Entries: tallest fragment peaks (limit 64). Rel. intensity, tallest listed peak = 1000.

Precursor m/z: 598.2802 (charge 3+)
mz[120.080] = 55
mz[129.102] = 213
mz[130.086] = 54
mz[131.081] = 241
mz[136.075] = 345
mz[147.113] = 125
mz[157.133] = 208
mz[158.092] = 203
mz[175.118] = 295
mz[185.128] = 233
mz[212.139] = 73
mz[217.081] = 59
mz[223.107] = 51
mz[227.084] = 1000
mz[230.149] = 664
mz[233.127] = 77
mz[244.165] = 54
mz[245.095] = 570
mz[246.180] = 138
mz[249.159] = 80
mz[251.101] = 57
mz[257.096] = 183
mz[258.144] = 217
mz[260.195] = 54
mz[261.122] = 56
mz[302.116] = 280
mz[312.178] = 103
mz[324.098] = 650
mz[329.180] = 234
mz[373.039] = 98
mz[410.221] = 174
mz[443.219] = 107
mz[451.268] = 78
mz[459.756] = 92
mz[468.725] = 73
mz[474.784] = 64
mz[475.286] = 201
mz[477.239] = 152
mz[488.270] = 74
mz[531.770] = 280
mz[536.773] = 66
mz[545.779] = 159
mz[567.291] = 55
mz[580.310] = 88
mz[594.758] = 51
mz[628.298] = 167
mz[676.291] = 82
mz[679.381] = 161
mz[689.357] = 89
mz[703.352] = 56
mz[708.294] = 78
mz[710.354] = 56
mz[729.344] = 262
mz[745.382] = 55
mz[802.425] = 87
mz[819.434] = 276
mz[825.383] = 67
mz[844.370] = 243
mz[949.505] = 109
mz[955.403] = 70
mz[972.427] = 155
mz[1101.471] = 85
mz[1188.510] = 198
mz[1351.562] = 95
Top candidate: [+57.0215]-TVAIYSEQDTGQMHR (confidence 60%)
Measured neutral mass: 1791.819 Da
Assignments:
- 131.081: a1
- 136.075: Y immonium
- 158.092: y1-NH3
- 175.118: y1
- 230.149: a2
- 258.144: b2
- 312.178: y2
- 329.180: b3
- 443.219: y3
- 594.758: y10^2
- 628.298: y5
- 676.291: y11^2
- 729.344: y6
- 844.370: y7
- 955.403: y8-NH3
- 972.427: y8
- 1101.471: y9
- 1188.510: y10
- 1351.562: y11

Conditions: Origin (species): Homo sapiens. Conditions of this sample: strain: Flp-In 293 T-REx; material: cells; genotype: BirA*-GR3KR SUMOylation-deficient glucocorticoid receptor (K277,293,703R), tetracycline-inducible; treatment: dexamethasone; time: 6 h; extract: Strep-Tactin biotin pull-down. Protease for the digest: trypsin. Note that the data were acquired on LTQ Orbitrap Elite with HCD fragmentation.